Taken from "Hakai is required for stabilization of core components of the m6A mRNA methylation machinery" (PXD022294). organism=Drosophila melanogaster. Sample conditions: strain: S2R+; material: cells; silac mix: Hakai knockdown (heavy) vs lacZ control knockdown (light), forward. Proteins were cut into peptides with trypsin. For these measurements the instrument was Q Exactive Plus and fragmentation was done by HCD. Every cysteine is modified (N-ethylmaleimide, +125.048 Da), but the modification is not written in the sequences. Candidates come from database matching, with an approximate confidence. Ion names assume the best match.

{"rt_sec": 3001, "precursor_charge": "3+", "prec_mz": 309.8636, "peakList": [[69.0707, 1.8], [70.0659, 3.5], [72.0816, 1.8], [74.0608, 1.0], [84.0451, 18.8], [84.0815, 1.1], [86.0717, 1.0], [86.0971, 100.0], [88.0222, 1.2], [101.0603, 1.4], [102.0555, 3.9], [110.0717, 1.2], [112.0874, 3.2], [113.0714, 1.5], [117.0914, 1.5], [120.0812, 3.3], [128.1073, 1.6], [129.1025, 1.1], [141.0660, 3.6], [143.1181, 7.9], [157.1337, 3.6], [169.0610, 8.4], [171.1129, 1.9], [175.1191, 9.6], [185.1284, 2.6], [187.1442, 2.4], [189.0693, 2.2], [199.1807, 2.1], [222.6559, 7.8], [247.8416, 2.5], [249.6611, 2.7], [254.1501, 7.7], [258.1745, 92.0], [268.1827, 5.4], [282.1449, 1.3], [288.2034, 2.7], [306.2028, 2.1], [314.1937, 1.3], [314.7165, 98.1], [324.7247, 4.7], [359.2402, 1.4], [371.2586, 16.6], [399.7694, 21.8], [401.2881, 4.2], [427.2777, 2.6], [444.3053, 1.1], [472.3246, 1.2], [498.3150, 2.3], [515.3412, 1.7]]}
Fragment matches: 175.1191 is y1; 444.3053 is y3; 222.6559 is y3^2; 515.3412 is y4; 258.1745 is y4^2; 314.7165 is y5^2; 371.2586 is y6^2; 247.8416 is y6^3; 399.7694 is y7^2; 314.1937 is y2-NH3; 427.2777 is y3-NH3; 498.3150 is y4-NH3; 249.6611 is y4-NH3^2; 306.2028 is y5-NH3^2; 169.0610 is b2-H2O; 282.1449 is b3-H2O; 102.0555 is a1; 143.1181 is internal GI-CO; 157.1337 is internal LA-CO; 171.1129 is internal GI; 185.1284 is internal LA; 84.0451 is imm(E-H2O); 86.0971 is imm(L/I); 112.0874 is imm(R-NH3)
Candidate: EGILALRR (99%)
Explained intensity: 87%; Bonds covered: 6 of 7; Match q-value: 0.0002; Taxon: Drosophila melanogaster; Order not fixed by the main ion series: L6-R7